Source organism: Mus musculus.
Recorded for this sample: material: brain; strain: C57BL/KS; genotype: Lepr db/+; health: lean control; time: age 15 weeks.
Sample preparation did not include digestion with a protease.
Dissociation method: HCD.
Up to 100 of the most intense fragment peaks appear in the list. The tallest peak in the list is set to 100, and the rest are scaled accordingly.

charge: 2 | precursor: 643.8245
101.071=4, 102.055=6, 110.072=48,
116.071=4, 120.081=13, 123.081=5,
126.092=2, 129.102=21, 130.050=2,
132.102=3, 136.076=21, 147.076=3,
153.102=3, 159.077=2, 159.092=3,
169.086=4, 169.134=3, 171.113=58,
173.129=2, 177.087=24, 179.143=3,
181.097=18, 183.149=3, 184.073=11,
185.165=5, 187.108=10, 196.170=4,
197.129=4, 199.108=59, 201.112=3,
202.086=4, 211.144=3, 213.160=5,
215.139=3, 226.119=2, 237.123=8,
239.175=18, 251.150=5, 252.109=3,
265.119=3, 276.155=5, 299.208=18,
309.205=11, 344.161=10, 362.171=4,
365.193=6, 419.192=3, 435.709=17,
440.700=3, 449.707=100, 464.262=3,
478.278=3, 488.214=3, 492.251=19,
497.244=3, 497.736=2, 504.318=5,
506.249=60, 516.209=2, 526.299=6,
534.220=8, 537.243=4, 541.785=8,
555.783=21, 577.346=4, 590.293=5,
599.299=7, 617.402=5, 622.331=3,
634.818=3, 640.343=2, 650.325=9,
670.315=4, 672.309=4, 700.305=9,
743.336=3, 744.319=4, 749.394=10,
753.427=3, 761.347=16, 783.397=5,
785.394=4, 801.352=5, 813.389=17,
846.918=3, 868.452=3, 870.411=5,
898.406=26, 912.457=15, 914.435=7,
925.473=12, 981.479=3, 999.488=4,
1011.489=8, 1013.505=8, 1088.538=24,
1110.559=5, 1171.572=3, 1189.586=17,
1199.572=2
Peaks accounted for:
177.087 y2+ +SA
276.155 y3+ +V
526.299 y5+ +HL
640.343 y6+ +N
753.427 y7+ +L
868.452 y8+ +D
925.473 y9+ +G
1088.538 y10+ +Y
1189.586 y11+ +T
199.108 b2+ +PT
362.171 b3+ +Y
419.192 b4+ +G
534.220 b5+ +D
761.347 b7+ +LN
898.406 b8+ +H
449.707 b8++
1011.489 b9+ +L
506.249 b9++
1110.559 b10+ +V
555.783 b10++
599.299 b11++ +S
159.077 y2-H2O+
622.331 y6-H2O+
1171.572 y11-H2O+
181.097 b2-H2O+
344.161 b3-H2O+
516.209 b5-H2O+
743.336 b7-H2O+
744.319 b7-NH3+
440.700 b8-H2O++
497.244 b9-H2O++
497.736 b9-NH3++
590.293 b11-H2O++
171.113 a2+
870.411 a8+
634.818 prec-H2O++
185.165 internal LV-CO
187.108 internal VS
213.160 internal LV
237.123 internal TY-CO
251.150 internal HL
252.109 internal NH
265.119 internal TY
365.193 internal LNH
464.262 internal NHLV
478.278 internal LNHL
110.072 immonium H
136.076 immonium Y
Suggested sequence: PTYGDLNHLVSA
How sure: confident, 99%
Lower-ranked matches: none in contention
Molecular formula: C57H87N15O19 | Calculated monoisotopic mass: 1285.6303 Da | Error: +3.2 ppm | Intensity explained: 66% | Backbone bonds with an ion: 11 of 11 | Neutral mass: 1285.634 Da | Residues whose order the peaks leave open: none